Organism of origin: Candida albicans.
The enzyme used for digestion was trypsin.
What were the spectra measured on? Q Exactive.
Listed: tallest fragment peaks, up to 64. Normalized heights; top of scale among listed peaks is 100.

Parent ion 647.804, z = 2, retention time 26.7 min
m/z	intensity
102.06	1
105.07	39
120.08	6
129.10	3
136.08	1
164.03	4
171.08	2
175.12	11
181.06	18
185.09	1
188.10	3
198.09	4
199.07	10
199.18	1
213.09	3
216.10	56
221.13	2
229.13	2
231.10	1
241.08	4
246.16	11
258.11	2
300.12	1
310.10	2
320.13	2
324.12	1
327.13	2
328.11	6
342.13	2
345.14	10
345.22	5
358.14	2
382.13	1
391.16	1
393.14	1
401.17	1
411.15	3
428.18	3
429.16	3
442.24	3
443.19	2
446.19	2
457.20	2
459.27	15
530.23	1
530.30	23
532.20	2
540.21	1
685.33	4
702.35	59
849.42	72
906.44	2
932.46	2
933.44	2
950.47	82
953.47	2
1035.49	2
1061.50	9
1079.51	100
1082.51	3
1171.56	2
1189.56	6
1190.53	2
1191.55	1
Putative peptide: SQETFD[+57.0215]ANVAR
Probability: 90%
PTMs: carbamidomethylation on D6; Monoisotopic mass: 1293.5949 Da; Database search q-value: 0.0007; Protein match: Large ribosomal subunit protein eL13 (RPL13, O59931); Taxon: Candida albicans; Precursor neutral mass: 1293.593 Da; Order not fixed by the main ion series: S1-Q2
Marked peaks: 175.12: y(1) | 246.16: y(2) | 345.22: y(3) | 459.27: y(4) | 530.30: y(5) | 702.35: y(6) | 849.42: y(7) | 950.47: y(8) | 1079.51: y(9) | 216.10: b(2) | 345.14: b(3) | 446.19: b(4) | 229.13: y(2)-NH3 | 442.24: y(4)-NH3 | 685.33: y(6)-NH3 | 932.46: y(8)-H2O | 933.44: y(8)-NH3 | 1061.50: y(9)-H2O | 1189.56: y(10)-H2O | 198.09: b(2)-H2O | 199.07: b(2)-NH3 | 327.13: b(3)-H2O | 328.11: b(3)-NH3 | 428.18: b(4)-H2O | 429.16: b(4)-NH3 | 188.10: a(2) | 213.09: int ET-H2O | 231.10: int ET | 258.11: int QE | 320.13: int FD[+57.0215] | 358.14: int D[+57.0215]AN | 391.16: int FD[+57.0215]A | 457.20: int D[+57.0215]ANV | 102.06: immonium E | 120.08: immonium F